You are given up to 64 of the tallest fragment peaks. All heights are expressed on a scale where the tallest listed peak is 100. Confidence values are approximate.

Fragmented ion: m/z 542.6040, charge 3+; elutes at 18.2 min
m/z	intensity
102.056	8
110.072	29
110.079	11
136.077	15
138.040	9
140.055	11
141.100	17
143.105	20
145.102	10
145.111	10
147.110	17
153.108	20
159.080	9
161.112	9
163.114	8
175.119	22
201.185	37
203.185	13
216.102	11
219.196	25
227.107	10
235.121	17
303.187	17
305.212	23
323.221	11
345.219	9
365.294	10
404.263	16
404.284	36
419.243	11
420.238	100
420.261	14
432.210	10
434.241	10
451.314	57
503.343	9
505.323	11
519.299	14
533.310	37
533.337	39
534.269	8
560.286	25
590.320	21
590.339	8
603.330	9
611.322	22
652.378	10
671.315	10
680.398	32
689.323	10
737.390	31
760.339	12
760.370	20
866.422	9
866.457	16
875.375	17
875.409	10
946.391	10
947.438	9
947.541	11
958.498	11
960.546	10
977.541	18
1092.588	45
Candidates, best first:
* [iTRAQ8plex]-DLFADAEQEQR 0.99
Mods: an iTRAQ 8-plex tag on the N-terminus; Formula: C62[13C]7H108N19[15N]O25; Explained intensity: 26%; Bond coverage: 7 of 10; Measured neutral mass: 1624.790 Da
Annotation:
* 102.056 = immonium E
* 175.119 = y(1)
* 305.212 = whole tag
* 420.238 = b(1)
* 505.323 = a(2)
* 560.286 = y(4)
* 671.315 = y(5)-H2O
* 680.398 = b(3)
* 689.323 = y(5)
* 760.370 = y(6)
* 866.457 = b(5)
* 875.375 = y(7)

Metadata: Sampled organism(s): Arachis hypogaea. Sample details: run type: fraction series; material: shell; extract: high-pH reversed-phase peptide fraction; itraq channels: mixed treatment conditions. The protease here was trypsin. Instrument for these spectra: TripleTOF 5600.